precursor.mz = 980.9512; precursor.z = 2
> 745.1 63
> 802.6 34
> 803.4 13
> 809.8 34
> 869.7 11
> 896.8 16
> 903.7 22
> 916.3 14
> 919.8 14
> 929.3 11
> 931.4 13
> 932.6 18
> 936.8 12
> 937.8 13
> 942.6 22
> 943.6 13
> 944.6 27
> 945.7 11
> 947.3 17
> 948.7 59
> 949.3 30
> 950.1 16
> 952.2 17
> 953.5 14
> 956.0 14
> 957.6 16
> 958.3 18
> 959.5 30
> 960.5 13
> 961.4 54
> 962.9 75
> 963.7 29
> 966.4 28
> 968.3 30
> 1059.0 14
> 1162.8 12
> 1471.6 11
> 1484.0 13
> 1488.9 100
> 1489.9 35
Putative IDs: {"TEEIPTEEETPQVEDSK": 0.90}
Bonds covered: 4 of 16
Stretches of unproven order: T1-I4, P5-E9, P11-V13, E14-K17
Explained peaks: y13 1488.9; y13^2+ 745.1; y13 13C 1489.9; y7 802.6; y8 903.7; y7 13C 803.4; b13 1484.0

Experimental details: Organism(s): Selaginella moellendorffii. Experimental condition: run type: fraction series; material: green tissue; extract: native protein extract, size exclusion chromatography; fraction: SEC fraction 06. Protein cleavage by trypsin. The measurements were made on Orbitrap Fusion Lumos. MS2 resolution: low (0.5 m/z tolerance).